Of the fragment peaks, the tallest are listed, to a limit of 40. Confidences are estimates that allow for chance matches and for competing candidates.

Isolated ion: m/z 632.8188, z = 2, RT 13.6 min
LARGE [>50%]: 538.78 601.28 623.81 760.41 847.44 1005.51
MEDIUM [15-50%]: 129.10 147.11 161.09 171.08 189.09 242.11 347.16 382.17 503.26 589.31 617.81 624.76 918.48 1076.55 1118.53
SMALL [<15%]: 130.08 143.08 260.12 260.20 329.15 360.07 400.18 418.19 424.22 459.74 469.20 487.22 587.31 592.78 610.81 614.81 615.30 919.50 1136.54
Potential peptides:
  STASASPRSC(cam)LK: 99%
Theoretical neutral mass: 1263.6241 Da
Precursor error: -0.9 ppm
Neutral mass: 1263.623 Da
Order not fixed by the main ion series: P7-C10
Interpreted peaks: 147.11 [y1] | 260.20 [y2] | 760.41 [y6] | 847.44 [y7] | 424.22 [y7++] | 918.48 [y8] | 459.74 [y8++] | 1005.51 [y9] | 503.26 [y9++] | 1076.55 [y10] | 538.78 [y10++] | 589.31 [y11++] | 189.09 [b2] | 260.12 [b3] | 347.16 [b4] | 418.19 [b5] | 1118.53 [b11] | 129.10 [y1-H2O] | 130.08 [y1-NH3] | 171.08 [b2-H2O] | 242.11 [b3-H2O] | 329.15 [b4-H2O] | 400.18 [b5-H2O] | 487.22 [b6-H2O] | 161.09 [a2] | 623.81 [p-H2O++]

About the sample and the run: Recorded for this sample: run type: standard. Fragmentation type: HCD. These are synthetic peptides, not a digest.